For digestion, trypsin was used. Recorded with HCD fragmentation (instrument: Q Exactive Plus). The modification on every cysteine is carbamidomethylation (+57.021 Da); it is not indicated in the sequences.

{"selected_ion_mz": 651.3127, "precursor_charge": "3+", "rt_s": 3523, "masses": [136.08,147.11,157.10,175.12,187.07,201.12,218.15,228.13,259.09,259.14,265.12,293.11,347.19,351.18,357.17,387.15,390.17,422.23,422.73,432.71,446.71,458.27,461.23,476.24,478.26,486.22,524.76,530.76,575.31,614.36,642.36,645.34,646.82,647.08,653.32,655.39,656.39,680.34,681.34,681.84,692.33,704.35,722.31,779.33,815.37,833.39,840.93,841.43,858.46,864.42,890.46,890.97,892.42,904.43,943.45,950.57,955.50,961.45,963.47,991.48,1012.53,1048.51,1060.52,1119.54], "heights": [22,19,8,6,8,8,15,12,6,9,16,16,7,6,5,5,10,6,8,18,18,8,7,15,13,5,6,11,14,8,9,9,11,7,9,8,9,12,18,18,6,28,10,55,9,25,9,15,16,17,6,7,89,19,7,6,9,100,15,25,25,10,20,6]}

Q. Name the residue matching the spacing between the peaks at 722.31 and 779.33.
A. A residue mass of 57.02, that of glycine (G), matches the observed gap of 57.02.

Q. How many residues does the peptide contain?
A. A total of 18 residues.

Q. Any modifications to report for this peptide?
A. No modifications to list.

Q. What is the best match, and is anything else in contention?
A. {"SRYEGEGLVGAEEVEEAK": "99%"}

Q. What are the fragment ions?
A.
mz,ion
147.11,y1
218.15,y2
347.19,y3
476.24,y4
575.31,y5
704.35,y6
833.39,y7
904.43,y8
961.45,y9
1060.52,y10
530.76,y10 2+
680.34,y13 2+
722.31,b6
779.33,b7
390.17,b7 2+
892.42,b8
446.71,b8 2+
991.48,b9
1048.51,b10
524.76,b10 2+
1119.54,b11
201.12,y2-NH3
864.42,a8
157.10,int VG
187.07,int EG
228.13,int VGA
259.09,int EE
265.12,int YE-CO
293.11,int YE
357.17,int GEGL
387.15,int GAEE
136.08,imm Y

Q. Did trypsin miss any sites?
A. Missed cleavages: 1; C-terminal to R2.

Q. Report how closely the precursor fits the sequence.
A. The theoretical value, m/z 651.3130, yields a relative error of -0.4 ppm.